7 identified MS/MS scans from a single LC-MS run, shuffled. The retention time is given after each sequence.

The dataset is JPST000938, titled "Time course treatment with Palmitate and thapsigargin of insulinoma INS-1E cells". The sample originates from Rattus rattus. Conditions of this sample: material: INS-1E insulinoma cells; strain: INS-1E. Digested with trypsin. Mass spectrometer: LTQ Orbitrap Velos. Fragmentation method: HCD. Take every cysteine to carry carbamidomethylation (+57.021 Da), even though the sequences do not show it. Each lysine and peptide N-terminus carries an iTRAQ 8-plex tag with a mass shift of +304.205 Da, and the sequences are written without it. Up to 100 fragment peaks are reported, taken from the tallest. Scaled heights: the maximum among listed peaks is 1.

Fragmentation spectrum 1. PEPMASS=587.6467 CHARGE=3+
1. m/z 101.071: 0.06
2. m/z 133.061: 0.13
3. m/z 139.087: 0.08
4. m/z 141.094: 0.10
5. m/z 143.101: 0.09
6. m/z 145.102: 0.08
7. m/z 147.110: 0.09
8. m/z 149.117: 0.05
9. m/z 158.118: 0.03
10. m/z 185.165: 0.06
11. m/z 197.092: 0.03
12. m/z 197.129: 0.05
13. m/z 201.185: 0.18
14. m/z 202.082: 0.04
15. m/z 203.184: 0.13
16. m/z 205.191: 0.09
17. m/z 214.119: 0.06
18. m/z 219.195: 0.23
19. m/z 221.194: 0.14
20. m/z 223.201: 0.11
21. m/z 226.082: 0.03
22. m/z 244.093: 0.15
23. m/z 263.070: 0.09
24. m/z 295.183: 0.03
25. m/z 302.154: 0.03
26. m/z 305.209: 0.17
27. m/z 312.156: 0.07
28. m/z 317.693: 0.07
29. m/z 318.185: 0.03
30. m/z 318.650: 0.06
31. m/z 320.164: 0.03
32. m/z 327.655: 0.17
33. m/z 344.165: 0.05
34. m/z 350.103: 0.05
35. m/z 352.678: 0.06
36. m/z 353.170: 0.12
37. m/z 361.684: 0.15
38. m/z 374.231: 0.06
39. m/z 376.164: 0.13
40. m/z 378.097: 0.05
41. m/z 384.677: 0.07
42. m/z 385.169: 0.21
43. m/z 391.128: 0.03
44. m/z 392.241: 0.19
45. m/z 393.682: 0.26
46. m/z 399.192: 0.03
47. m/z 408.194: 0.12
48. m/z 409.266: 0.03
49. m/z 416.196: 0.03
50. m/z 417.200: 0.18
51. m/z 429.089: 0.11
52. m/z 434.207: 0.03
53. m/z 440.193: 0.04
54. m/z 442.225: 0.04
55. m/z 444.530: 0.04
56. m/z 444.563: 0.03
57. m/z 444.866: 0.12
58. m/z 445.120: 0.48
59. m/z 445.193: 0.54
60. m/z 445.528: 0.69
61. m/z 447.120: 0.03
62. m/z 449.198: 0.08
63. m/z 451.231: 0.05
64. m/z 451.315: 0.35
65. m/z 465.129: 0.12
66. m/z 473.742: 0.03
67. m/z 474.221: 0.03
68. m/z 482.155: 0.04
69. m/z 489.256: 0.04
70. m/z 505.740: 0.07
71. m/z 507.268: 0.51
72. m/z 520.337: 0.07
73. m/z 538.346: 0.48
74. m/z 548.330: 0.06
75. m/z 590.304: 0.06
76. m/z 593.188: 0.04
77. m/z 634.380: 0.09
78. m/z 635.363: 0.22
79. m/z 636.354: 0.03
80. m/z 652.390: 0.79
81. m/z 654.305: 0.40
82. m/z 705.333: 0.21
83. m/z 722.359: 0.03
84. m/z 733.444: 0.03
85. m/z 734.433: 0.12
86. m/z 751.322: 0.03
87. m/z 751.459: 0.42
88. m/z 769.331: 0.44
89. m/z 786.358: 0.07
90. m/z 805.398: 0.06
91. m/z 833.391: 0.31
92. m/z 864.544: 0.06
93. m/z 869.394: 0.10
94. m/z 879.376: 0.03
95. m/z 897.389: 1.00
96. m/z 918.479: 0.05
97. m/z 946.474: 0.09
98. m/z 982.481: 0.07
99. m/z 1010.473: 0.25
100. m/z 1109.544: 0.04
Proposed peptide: SDM(+15.99)DQIVNSK (firm, 99%)
Assigned peaks: 451.315 [y1], 538.346 [y2], 652.390 [y3], 751.459 [y4], 864.544 [y5], 392.241 [b1], 507.268 [b2], 654.305 [b3], 769.331 [b4], 897.389 [b5], 1010.473 [b6], 1109.544 [b7], 520.337 [y2-18], 634.380 [y3-18], 635.363 [y3-17], 317.693 [y3-18^2+], 318.185 [y3-17^2+], 733.444 [y4-18], 734.433 [y4-17], 489.256 [b2-18], 590.304 [b3-64], 705.333 [b4-64], 751.322 [b4-18], 833.391 [b5-64], 879.376 [b5-18], 946.474 [b6-64], 869.394 [a5], 982.481 [a6], 202.082 [internal-NS], 214.119 [internal-VN], 244.093 [internal-DQ], 263.070 [internal-DM(+15.99)], 378.097 [internal-DM(+15.99)D], 391.128 [internal-M(+15.99)DQ], 101.071 [immonium Q], 305.209 [cleaved tag]
Eluted at 19.9 min

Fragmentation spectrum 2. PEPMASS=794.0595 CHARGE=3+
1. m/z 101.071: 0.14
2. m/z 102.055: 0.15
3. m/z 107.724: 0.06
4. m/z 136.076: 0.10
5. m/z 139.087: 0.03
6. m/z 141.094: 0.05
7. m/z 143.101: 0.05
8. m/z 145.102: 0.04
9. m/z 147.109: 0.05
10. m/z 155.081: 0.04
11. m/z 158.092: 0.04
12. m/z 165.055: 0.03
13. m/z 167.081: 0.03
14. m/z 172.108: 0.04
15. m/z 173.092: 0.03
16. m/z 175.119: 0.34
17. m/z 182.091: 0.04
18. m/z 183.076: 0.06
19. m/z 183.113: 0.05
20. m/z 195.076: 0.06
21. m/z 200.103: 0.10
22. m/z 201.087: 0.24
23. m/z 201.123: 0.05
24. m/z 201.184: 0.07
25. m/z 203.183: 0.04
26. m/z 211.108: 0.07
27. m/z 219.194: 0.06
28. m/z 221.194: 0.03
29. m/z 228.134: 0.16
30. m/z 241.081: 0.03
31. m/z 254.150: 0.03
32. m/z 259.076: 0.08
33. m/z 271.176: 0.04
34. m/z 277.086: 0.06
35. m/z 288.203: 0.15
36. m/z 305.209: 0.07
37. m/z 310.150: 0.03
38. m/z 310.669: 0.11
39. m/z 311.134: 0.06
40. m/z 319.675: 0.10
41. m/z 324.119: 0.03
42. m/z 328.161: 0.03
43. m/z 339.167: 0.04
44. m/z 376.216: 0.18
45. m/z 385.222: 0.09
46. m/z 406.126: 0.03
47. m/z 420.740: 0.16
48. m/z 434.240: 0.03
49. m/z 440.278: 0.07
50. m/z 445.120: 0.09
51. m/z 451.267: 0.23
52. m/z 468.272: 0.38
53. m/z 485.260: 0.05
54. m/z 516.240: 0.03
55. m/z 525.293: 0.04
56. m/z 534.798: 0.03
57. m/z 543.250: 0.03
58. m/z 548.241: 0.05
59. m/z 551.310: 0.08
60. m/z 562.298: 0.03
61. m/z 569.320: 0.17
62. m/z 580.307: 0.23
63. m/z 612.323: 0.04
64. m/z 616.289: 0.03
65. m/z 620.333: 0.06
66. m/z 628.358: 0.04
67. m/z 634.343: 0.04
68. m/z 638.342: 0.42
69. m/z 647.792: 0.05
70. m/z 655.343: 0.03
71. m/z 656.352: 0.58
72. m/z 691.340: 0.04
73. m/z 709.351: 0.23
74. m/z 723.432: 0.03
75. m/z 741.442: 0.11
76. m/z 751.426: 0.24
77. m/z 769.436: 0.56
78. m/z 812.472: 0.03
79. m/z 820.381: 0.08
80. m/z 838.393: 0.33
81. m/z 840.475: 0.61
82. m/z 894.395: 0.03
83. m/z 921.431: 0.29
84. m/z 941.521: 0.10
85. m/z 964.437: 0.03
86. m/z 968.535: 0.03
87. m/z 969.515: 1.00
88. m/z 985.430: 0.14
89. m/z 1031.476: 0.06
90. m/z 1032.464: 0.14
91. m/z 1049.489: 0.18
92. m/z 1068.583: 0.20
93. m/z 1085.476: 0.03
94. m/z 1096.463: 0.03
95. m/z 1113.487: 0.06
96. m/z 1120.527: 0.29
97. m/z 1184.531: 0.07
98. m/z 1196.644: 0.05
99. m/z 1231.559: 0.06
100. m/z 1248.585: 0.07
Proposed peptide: YTSIAEVQAQM(+15.99)EEEYLR (firm, 99%)
Assigned peaks: 175.119 [y1], 288.203 [y2], 451.267 [y3], 580.307 [y4], 709.351 [y5], 838.393 [y6], 985.430 [y7], 1113.487 [y8], 1184.531 [y9], 468.272 [b1], 569.320 [b2], 656.352 [b3], 769.436 [b4], 840.475 [b5], 969.515 [b6], 1068.583 [b7], 1196.644 [b8], 158.092 [y1-17], 271.176 [y2-17], 434.240 [y3-17], 562.298 [y4-18], 691.340 [y5-18], 820.381 [y6-18], 921.431 [y7-64], 1049.489 [y8-64], 1096.463 [y8-17], 548.241 [y8-18^2+], 1120.527 [y9-64], 1248.585 [y10-64], 647.792 [y10-18^2+], 551.310 [b2-18], 638.342 [b3-18], 751.426 [b4-18], 440.278 [a1], 628.358 [a3], 741.442 [a4], 812.472 [a5], 941.521 [a6], 172.108 [internal-QA-28], 173.092 [internal-AE-28], 183.076 [internal-AE-18], 183.113 [internal-SI-18], 200.103 [internal-QA], 201.087 [internal-AE], 201.123 [internal-SI], 228.134 [internal-VQ], 259.076 [internal-M(+15.99)E-18], 277.086 [internal-M(+15.99)E], 328.161 [internal-QAQ], 406.126 [internal-M(+15.99)EE], 101.071 [immonium Q], 102.055 [immonium E], 136.076 [immonium Y], 305.209 [cleaved tag]
Eluted at 51.0 min

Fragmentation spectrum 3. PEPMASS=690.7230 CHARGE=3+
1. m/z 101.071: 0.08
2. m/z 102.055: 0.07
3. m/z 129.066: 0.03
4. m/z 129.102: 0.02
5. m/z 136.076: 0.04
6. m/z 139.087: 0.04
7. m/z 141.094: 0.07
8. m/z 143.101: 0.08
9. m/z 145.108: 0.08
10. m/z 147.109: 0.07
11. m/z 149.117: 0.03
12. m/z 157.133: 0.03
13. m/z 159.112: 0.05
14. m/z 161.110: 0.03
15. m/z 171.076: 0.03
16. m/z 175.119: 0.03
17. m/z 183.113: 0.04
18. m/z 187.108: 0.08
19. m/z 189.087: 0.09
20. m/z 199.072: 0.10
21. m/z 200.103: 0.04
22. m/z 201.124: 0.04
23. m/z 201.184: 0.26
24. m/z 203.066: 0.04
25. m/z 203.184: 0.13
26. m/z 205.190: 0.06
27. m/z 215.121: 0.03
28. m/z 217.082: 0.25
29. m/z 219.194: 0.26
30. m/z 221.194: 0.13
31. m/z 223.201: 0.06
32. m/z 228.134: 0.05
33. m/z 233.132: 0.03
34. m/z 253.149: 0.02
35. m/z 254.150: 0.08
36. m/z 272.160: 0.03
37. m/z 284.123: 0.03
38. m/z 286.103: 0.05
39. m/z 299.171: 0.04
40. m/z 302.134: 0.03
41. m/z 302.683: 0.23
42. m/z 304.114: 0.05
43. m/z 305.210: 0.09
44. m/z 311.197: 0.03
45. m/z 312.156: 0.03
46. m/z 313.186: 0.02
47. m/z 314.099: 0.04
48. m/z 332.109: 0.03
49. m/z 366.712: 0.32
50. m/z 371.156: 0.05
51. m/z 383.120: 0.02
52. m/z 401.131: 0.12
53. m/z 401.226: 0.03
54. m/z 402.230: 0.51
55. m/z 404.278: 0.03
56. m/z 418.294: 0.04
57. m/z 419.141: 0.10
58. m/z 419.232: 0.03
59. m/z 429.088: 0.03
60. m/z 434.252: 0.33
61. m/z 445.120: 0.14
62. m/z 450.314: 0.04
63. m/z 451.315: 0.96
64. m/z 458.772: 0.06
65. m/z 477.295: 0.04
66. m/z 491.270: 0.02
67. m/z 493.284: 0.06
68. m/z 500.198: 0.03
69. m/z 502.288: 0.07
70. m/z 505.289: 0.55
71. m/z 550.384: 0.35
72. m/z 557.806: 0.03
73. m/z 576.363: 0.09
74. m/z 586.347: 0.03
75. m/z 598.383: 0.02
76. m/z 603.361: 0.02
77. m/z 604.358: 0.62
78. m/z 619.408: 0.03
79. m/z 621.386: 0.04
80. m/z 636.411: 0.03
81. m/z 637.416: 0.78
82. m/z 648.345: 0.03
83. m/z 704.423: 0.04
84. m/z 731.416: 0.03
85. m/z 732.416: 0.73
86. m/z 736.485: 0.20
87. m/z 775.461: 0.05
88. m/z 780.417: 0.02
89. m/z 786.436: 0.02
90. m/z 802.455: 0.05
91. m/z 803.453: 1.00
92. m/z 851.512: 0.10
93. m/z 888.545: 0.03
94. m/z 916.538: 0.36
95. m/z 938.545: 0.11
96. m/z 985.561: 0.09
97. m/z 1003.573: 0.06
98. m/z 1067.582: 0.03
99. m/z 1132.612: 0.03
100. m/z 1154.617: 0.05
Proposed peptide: EAVQALSESDVSVK (firm, 99%)
Assigned peaks: 451.315 [y1], 550.384 [y2], 637.416 [y3], 736.485 [y4], 851.512 [y5], 938.545 [y6], 1067.582 [y7], 1154.617 [y8], 434.252 [b1], 505.289 [b2], 604.358 [b3], 732.416 [b4], 803.453 [b5], 916.538 [b6], 1003.573 [b7], 1132.612 [b8], 619.408 [y3-18], 586.347 [b3-18], 786.436 [b5-17], 985.561 [b7-18], 477.295 [a2], 576.363 [a3], 704.423 [a4], 775.461 [a5], 888.545 [a6], 159.112 [internal-VS-28], 183.113 [internal-LS-18], 187.108 [internal-VS], 189.087 [internal-SE-28], 199.072 [internal-SE-18], 200.103 [internal-QA], 201.124 [internal-LS], 203.066 [internal-SD], 217.082 [internal-SE], 228.134 [internal-VQ], 254.150 [internal-ALS-18], 272.160 [internal-ALS], 284.123 [internal-SDV-18], 286.103 [internal-SES-18], 299.171 [internal-AVQ], 302.134 [internal-SDV], 304.114 [internal-SES], 313.186 [internal-QAL], 314.099 [internal-ESD-18], 332.109 [internal-ESD], 419.141 [internal-SESD], 101.071 [immonium Q], 102.055 [immonium E], 305.210 [cleaved tag]
Eluted at 44.7 min

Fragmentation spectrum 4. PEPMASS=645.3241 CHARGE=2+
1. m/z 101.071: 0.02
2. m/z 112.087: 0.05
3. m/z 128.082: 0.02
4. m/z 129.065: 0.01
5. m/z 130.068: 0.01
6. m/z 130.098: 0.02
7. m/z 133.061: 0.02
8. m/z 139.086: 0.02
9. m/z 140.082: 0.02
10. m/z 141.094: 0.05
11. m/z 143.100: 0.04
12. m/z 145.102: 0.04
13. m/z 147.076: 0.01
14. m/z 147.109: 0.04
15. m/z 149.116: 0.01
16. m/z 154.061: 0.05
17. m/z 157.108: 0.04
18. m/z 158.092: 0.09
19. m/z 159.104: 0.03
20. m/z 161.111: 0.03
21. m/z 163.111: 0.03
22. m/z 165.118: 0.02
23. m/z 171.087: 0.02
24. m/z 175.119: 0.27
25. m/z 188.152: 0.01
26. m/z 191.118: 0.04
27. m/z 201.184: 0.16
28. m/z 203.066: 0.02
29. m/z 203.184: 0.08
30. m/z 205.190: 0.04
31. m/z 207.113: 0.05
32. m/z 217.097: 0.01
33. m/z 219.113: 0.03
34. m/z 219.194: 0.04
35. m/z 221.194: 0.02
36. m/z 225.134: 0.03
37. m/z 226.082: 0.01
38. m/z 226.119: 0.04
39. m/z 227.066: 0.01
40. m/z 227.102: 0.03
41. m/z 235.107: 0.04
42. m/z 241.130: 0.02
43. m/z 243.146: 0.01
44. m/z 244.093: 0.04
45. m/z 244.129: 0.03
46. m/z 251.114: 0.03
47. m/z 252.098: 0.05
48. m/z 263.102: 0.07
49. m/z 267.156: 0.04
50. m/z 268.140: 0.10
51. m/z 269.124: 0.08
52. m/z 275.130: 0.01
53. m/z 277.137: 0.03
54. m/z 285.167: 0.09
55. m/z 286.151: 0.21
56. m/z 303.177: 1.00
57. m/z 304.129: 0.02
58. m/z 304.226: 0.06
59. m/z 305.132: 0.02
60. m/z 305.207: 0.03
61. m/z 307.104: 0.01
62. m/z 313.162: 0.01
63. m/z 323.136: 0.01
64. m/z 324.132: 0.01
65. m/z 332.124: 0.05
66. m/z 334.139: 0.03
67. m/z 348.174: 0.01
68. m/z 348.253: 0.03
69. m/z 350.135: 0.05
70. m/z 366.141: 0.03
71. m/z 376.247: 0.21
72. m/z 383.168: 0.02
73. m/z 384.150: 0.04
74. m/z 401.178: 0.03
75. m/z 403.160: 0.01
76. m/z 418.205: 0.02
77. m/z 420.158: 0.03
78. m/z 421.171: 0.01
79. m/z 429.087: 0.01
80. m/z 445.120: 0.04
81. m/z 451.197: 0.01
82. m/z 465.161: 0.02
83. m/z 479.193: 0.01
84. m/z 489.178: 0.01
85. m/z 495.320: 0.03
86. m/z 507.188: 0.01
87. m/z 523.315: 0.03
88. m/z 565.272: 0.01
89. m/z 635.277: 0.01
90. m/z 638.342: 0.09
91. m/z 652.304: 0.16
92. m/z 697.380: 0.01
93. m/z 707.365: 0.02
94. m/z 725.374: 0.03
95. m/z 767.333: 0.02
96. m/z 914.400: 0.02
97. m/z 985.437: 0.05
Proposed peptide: AFDSFDQR (firm, 99%)
Assigned peaks: 175.119 [y1], 303.177 [y2], 418.205 [y3], 565.272 [y4], 652.304 [y5], 767.333 [y6], 914.400 [y7], 376.247 [b1], 523.315 [b2], 638.342 [b3], 725.374 [b4], 157.108 [y1-18], 158.092 [y1-17], 285.167 [y2-18], 286.151 [y2-17], 401.178 [y3-17], 635.277 [y5-17], 707.365 [b4-18], 348.253 [a1], 495.320 [a2], 697.380 [a4], 203.066 [internal-DS], 207.113 [internal-SF-28], 217.097 [internal-SF-18], 235.107 [internal-SF], 244.093 [internal-DQ], 263.102 [internal-FD], 332.124 [internal-FDS-18], 350.135 [internal-FDS], 465.161 [internal-DSFD], 101.071 [immonium Q], 112.087 [immonium R-17], 305.207 [cleaved tag]
Eluted at 39.7 min

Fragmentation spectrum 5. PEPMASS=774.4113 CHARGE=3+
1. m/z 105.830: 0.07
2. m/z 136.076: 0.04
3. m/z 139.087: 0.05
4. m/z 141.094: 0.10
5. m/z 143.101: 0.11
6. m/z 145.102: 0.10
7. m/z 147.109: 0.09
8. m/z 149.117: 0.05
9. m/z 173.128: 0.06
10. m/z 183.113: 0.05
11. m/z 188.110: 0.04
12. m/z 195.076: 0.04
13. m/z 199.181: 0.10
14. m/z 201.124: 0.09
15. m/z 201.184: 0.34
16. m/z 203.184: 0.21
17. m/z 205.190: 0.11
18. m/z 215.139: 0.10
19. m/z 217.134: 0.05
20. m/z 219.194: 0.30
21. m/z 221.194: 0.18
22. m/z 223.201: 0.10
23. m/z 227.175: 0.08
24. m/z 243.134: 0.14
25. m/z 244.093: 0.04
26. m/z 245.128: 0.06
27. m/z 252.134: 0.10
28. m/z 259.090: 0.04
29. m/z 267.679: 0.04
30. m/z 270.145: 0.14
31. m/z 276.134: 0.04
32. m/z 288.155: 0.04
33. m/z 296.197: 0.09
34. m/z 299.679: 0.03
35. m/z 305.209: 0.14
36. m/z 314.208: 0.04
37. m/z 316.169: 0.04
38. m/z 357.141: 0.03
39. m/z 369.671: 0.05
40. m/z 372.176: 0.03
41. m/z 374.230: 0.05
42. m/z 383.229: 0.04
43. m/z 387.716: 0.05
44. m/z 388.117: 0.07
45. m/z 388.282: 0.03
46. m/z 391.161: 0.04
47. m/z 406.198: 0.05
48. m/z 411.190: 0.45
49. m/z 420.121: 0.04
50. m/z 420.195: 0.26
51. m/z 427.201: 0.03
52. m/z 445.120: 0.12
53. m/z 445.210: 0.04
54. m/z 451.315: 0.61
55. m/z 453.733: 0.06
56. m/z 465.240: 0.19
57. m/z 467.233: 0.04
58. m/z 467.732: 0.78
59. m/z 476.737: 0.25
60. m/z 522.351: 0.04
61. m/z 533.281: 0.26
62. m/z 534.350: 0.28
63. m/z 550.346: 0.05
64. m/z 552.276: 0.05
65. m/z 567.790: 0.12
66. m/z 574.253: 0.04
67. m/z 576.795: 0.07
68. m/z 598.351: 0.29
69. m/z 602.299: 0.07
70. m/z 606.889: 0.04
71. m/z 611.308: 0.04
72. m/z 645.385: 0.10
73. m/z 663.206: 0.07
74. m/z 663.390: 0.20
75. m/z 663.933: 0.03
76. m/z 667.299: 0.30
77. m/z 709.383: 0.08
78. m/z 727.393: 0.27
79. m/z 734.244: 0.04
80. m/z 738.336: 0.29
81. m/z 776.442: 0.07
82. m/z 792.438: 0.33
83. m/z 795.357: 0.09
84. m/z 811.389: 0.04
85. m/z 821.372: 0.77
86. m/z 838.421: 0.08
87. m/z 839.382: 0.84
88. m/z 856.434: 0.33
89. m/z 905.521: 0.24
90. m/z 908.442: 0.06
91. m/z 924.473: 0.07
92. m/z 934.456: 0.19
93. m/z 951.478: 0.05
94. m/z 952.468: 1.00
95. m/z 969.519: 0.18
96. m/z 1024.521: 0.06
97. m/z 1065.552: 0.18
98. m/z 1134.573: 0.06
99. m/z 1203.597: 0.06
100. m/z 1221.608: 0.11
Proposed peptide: CSDATLLSSLLEEM(+15.99)K (firm, 99%)
Assigned peaks: 451.315 [y1], 598.351 [y2], 299.679 [y2^2+], 727.393 [y3], 856.434 [y4], 969.519 [y5], 792.438 [y11^2+], 465.240 [b1], 552.276 [b2], 667.299 [b3], 738.336 [b4], 839.382 [b5], 952.468 [b6], 1065.552 [b7], 534.350 [y2-64], 267.679 [y2-64^2+], 663.390 [y3-64], 709.383 [y3-18], 838.421 [y4-18], 905.521 [y5-64], 821.372 [b5-18], 934.456 [b6-18], 1134.573 [b8-18], 1221.608 [b9-18], 811.389 [a5], 924.473 [a6], 173.128 [internal-LS-28], 183.113 [internal-LS-18], 199.181 [internal-LL-28], 201.124 [internal-LS], 215.139 [internal-TL], 227.175 [internal-LL], 243.134 [internal-LE], 259.090 [internal-EE], 270.145 [internal-LSS-18], 288.155 [internal-LSS], 296.197 [internal-LLS-18], 314.208 [internal-LLS], 372.176 [internal-LEE], 305.209 [cleaved tag]
Eluted at 58.2 min

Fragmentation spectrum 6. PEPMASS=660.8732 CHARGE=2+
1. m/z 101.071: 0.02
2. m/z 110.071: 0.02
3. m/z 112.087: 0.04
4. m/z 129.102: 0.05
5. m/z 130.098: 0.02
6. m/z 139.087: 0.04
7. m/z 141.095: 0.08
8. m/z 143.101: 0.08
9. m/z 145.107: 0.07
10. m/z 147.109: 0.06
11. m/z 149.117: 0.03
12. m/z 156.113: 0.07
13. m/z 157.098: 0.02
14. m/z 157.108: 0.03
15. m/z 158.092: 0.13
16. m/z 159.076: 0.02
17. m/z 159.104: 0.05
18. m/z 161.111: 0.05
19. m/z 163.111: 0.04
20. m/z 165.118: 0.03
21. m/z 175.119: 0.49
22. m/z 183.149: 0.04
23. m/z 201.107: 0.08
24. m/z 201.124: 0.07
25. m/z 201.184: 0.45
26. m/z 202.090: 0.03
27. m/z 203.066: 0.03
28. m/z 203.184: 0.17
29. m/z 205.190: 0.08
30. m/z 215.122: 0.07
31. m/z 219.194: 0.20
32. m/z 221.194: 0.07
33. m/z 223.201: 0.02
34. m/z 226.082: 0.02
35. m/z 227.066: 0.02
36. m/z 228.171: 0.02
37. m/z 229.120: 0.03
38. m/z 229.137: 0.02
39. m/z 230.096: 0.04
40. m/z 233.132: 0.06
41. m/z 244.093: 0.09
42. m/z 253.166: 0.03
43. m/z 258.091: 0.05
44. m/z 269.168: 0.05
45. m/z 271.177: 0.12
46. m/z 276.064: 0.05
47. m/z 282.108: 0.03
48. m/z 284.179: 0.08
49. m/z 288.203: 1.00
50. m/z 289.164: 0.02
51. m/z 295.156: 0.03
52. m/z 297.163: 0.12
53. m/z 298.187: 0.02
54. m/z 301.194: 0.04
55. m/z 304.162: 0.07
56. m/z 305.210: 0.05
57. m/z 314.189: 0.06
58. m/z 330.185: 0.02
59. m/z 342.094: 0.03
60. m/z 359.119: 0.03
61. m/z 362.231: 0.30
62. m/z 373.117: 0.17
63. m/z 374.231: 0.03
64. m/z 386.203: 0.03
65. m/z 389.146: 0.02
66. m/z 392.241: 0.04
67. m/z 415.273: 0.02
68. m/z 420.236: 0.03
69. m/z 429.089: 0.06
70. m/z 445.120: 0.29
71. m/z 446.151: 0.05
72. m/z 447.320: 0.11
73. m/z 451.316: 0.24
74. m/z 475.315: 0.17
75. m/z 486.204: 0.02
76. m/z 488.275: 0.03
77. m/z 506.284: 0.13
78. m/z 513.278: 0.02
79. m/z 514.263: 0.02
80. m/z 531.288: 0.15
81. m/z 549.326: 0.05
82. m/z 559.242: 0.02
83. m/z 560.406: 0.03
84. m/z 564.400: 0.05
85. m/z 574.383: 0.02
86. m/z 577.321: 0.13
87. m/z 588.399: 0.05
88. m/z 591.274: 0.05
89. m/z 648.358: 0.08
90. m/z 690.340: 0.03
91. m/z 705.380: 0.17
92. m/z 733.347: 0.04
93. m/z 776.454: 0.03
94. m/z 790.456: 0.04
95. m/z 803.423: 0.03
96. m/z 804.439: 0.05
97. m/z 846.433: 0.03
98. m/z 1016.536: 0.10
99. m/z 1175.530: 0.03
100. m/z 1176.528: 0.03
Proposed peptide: GLLSDQDLR (firm, 99%)
Assigned peaks: 175.119 [y1], 288.203 [y2], 531.288 [y4], 733.347 [y6], 846.433 [y7], 362.231 [b1], 475.315 [b2], 588.399 [b3], 790.456 [b5], 157.108 [y1-18], 158.092 [y1-17], 271.177 [y2-17], 386.203 [y3-17], 513.278 [y4-18], 514.263 [y4-17], 447.320 [a2], 560.406 [a3], 359.119 [internal-DQD], 446.151 [internal-SDQD], 101.071 [immonium Q], 112.087 [immonium R-17], 305.210 [cleaved tag]
Eluted at 40.9 min

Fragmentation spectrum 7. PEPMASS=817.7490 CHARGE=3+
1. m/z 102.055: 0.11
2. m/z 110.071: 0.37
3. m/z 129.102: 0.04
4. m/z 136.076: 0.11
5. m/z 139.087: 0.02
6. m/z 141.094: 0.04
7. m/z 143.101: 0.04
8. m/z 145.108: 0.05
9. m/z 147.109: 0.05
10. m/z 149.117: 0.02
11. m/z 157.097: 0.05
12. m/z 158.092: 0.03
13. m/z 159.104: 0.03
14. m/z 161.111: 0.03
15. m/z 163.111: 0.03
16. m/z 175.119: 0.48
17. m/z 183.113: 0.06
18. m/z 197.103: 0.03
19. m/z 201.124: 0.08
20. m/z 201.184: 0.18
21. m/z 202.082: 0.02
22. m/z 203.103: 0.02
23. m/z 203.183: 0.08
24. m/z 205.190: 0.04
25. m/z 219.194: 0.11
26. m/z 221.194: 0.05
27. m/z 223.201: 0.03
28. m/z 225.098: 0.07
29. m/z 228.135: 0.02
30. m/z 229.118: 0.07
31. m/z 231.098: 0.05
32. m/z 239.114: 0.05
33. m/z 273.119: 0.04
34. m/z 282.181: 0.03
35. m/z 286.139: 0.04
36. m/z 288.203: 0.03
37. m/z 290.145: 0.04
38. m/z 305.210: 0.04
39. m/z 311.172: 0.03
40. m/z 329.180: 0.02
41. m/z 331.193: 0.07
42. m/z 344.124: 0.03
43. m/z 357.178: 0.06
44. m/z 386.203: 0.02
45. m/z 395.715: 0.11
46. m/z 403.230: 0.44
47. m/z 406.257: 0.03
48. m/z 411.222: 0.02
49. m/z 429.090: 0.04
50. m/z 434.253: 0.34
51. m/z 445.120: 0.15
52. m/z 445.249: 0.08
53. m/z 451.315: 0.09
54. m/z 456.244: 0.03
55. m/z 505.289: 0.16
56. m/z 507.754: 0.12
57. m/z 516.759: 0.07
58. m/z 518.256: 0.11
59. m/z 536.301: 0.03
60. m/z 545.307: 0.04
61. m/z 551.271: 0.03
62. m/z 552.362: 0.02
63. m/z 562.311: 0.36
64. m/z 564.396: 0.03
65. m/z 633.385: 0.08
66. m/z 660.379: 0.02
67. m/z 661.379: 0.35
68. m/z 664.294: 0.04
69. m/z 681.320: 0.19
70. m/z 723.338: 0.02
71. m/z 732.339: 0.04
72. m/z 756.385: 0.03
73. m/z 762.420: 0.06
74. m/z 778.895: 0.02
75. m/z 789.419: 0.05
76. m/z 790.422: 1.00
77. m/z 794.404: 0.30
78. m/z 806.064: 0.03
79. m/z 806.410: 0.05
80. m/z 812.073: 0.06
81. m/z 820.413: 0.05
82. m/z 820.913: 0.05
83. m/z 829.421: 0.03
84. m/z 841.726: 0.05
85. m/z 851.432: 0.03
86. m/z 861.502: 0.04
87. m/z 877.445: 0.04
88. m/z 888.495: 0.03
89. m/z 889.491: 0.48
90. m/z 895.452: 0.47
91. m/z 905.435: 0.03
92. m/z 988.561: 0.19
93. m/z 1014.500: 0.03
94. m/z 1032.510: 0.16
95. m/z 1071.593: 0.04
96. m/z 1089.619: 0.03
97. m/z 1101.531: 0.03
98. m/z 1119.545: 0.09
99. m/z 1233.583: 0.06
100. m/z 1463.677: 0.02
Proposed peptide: EAGVEVVTENSHTLYDLDR (firm, 99%)
Assigned peaks: 175.119 [y1], 290.145 [y2], 403.230 [y3], 518.256 [y4], 681.320 [y5], 794.404 [y6], 895.452 [y7], 1032.510 [y8], 516.759 [y8^2+], 1119.545 [y9], 1233.583 [y10], 1463.677 [y12], 732.339 [y12^2+], 434.253 [b1], 505.289 [b2], 562.311 [b3], 661.379 [b4], 790.422 [b5], 889.491 [b6], 988.561 [b7], 778.895 [b12^2+], 829.421 [b13^2+], 158.092 [y1-17], 273.119 [y2-17], 386.203 [y3-17], 664.294 [y5-17], 877.445 [y7-18], 1014.500 [y8-18], 507.754 [y8-18^2+], 1101.531 [y9-18], 551.271 [y9-18^2+], 723.338 [y12-18^2+], 1071.593 [b8-18], 820.413 [b13-18^2+], 820.913 [b13-17^2+], 406.257 [a1], 633.385 [a4], 762.420 [a5], 861.502 [a6], 812.073 [precursor-17^3+], 129.102 [internal-GV-28], 157.097 [internal-GV], 183.113 [internal-VT-18], 197.103 [internal-SH-28], 201.124 [internal-VT], 202.082 [internal-NS], 203.103 [internal-TE-28], 225.098 [internal-SH], 228.135 [internal-AGV], 229.118 [internal-VE], 231.098 [internal-TE], 239.114 [internal-HT], 286.139 [internal-GVE], 357.178 [internal-AGVE], 102.055 [immonium E], 110.071 [immonium H], 136.076 [immonium Y], 305.210 [cleaved tag]
Eluted at 48.8 min